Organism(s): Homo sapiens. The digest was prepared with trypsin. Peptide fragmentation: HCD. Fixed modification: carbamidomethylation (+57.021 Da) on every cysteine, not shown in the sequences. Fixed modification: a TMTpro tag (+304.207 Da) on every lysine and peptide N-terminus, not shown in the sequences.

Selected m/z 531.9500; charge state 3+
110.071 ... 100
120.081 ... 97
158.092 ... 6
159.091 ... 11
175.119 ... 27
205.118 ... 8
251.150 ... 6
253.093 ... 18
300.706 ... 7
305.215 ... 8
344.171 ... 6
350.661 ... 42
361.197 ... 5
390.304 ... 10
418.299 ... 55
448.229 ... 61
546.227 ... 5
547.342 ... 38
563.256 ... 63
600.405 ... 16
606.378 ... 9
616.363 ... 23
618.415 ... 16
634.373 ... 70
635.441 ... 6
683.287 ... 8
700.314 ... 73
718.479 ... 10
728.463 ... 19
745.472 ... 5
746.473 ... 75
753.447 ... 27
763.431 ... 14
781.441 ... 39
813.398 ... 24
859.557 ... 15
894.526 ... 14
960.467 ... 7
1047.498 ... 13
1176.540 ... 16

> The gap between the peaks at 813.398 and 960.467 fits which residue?
The separation is 147.069, consistent with phenylalanine (F) at residue mass 147.068.

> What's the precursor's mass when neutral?
The value is 1592.828 Da, the product of (m/z − 1.00728) and 3.

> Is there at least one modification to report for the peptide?
Negative.

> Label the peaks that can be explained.
  175.12 y1
  361.20 y2
  448.23 y3
  563.26 y4
  700.31 y5
  350.66 y5++
  813.40 y6
  960.47 y7
  1047.50 y8
  1176.54 y9
  418.30 b1
  547.34 b2
  634.37 b3
  781.44 b4
  894.53 b5
  158.09 y1-NH3
  344.17 y2-NH3
  546.23 y4-NH3
  683.29 y5-NH3
  616.36 b3-H2O
  763.43 b4-H2O
  390.30 a1
  606.38 a3
  753.45 a4
  251.15 int LH
  253.09 int HD
  110.07 Imm-H
  120.08 Imm-F
  159.09 Imm-W
  305.22 cleaved tag

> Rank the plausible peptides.
LESFLHDSWR
Reliability: almost certain, 99%
Other possibilities: n/a

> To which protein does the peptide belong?
Ribosomal protein uL30-like (RPL7L1, Q6DKI1), residues 61 to 70.

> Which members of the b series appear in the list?
b1, b2, b3, b4 and b5.

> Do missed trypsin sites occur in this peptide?
No site was missed.

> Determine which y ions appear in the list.
y1, y2, y3, y4, y5, y6, y7, y8 and y9.